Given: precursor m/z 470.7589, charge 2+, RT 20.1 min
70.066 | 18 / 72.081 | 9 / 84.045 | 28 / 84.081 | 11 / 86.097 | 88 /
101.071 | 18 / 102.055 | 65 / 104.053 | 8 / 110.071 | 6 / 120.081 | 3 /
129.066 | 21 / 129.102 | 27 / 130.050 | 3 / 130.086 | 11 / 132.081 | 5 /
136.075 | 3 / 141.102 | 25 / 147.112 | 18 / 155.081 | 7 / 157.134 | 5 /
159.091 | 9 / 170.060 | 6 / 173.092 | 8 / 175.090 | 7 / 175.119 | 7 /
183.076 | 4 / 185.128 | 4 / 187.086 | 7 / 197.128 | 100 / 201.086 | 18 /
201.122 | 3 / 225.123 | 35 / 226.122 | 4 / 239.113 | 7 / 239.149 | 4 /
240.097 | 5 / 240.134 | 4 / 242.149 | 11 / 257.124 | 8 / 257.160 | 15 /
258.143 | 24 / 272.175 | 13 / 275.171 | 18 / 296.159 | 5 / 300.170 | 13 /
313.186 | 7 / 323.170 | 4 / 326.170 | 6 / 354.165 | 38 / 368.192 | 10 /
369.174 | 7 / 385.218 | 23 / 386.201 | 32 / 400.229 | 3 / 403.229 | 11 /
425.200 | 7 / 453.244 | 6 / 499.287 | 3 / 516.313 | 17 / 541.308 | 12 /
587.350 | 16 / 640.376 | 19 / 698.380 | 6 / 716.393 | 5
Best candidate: (-17.03)-QIEALQQK
Assignment confidence: firm
Matched intensity: 72%
Precursor neutral mass: 939.503 Da
Order not fixed by the main ion series: Q1-I2
Annotated peaks:
a1: 84.045
K-NH3 immonium: 84.081
L/I immonium: 86.097
Q immonium: 101.071
E immonium: 102.055
y1-H2O: 129.102
y1-NH3: 130.086
y1: 147.112
int AL-CO: 157.134
int EA-CO: 173.092
int EA-H2O: 183.076
int AL: 185.128
a2: 197.128
int EA: 201.086
b2: 225.123
int LQ: 242.149
int QQ: 257.124
y2-H2O: 257.160
y2-NH3: 258.143
y2: 275.171
int ALQ: 313.186
a3: 326.170
b3: 354.165
y3-H2O: 385.218
y3-NH3: 386.201
y3: 403.229
b4: 425.200
y4-NH3: 499.287
y4: 516.313
y5: 587.350
y6-H2O: 698.380
y6: 716.393

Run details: Proteins were cut into peptides with trypsin. Peptide fragmentation: HCD.